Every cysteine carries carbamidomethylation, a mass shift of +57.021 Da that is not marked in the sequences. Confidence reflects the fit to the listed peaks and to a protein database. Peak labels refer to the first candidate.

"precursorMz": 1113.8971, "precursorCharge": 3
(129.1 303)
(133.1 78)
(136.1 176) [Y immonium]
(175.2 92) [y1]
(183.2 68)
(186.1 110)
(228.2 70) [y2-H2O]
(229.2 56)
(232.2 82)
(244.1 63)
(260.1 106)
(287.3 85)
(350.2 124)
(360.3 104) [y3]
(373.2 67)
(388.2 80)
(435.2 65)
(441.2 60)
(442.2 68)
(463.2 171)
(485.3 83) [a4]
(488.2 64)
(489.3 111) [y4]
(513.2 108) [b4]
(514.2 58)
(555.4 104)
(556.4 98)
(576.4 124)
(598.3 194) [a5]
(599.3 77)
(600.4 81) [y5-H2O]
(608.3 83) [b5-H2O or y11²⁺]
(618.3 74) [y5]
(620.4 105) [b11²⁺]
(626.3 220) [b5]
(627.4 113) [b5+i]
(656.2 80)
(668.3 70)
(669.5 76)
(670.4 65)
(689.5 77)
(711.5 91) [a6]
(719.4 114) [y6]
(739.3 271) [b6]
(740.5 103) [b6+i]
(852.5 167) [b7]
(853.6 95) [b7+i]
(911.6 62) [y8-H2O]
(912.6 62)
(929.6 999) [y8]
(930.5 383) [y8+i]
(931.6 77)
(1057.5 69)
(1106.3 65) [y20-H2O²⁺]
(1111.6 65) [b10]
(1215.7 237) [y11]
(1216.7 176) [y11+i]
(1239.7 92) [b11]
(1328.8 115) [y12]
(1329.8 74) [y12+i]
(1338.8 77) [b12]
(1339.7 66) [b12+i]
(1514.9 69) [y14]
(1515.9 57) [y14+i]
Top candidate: YPDHLIIGSDQVCVLDGEITGKPLTEENAR (0.90)
Modified residues: only the fixed ones | Formula: C144H231N39O50S | Mass error: +7.2 ppm | Explained intensity: 65% | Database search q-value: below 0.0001 | Order taken from the database: Y1-H4, G8-D10, C13-D16, G17-E18, T20-K22, P23-L24, N28-A29

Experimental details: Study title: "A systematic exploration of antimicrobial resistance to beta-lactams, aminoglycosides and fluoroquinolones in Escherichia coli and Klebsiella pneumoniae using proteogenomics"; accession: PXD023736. Material from Escherichia coli was analysed. Conditions of this sample: material: cell pellet; medium: Mueller-Hinton II broth; time: overnight culture. Digested with trypsin. Acquisition: HCD on Orbitrap Fusion Lumos. Fragment m/z values are accurate only to about 0.5.